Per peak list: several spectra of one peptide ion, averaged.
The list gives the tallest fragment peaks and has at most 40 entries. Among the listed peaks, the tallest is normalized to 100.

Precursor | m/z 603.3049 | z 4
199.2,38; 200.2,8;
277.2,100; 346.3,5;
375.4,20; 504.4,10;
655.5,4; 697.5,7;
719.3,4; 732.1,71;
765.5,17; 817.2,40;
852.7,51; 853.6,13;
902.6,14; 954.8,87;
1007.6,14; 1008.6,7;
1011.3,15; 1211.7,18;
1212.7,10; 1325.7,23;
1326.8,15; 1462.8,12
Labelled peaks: 277.2 (b2), 375.4 (y3), 504.4 (y4), 732.1 (y11++), 817.2 (y13++), 852.7 (y14++), 954.8 (y16++), 1011.3 (y17++), 1211.7 (y9), 1212.7 (y9 13C), 1325.7 (y10), 1326.8 (y10 13C), 1462.8 (y11)
Leading candidate: FELLGFAAVHNFYHYPESIR
Match confidence: very high
Other possibilities: none
Modifications: none; Formula: C116H160N28O29; Matched intensity: 78%; Protein match: Histone acetyltransferase type B catalytic subunit (HAT1, Q8LPU4)

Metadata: Origin (species): Zea mays. Peptides were fragmented with HCD. The fragment scans are low resolution (about ±0.5 m/z).